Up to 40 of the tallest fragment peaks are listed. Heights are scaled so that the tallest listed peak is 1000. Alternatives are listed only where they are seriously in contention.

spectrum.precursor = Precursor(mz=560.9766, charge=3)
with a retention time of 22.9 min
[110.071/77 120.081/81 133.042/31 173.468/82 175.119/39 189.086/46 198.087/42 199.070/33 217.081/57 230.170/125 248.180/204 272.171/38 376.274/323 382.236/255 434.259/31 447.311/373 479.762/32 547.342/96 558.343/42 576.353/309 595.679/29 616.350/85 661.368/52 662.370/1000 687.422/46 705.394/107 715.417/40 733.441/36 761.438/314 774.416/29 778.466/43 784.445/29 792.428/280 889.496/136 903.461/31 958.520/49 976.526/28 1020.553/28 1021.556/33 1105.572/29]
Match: [TMT6plex]-FGLDVQSEEAK[TMT6plex] (99%)
Mods: a TMT 6/10/11-plex tag on the N-terminus and a TMT 6/10/11-plex tag on K11 | Precursor error: -3.3 ppm | Intensity explained: 75% | Bonds covered: 9 of 10 | Observed mass: 1679.908 Da
Annotation:
| m/z | ion |
|---|---|
| 120.081 | imm F |
| 189.086 | SE-28 internal |
| 199.070 | SE-18 internal |
| 217.081 | SE internal |
| 230.170 | intact tag |
| 376.274 | y1 |
| 434.259 | b2 |
| 447.311 | y2 |
| 547.342 | b3 |
| 558.343 | y3-18 |
| 576.353 | y3 |
| 662.370 | b4 |
| 705.394 | y4 |
| 733.441 | a5 |
| 761.438 | b5 |
| 774.416 | y5-18 |
| 792.428 | y5 |
| 889.496 | b6 |
| 903.461 | y6-17 |
| 958.520 | b7-18 |
| 976.526 | b7 |
| 1105.572 | b8 |

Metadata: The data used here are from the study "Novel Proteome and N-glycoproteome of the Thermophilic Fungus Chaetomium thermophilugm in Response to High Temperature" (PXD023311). The sample is from Thermochaetoides thermophila. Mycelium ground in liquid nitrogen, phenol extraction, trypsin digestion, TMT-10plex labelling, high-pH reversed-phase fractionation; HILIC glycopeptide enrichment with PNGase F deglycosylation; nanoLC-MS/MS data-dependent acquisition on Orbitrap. Experimental condition: strain: CGMCC 3.17990; material: mycelium; medium: CCM medium; time: 3 days growth; temperature: 30, 50 and 55 °C mixed in one TMT set; fraction: 10. Proteins were digested with trypsin. Spectra were acquired by HCD fragmentation; the instrument was Q Exactive Plus.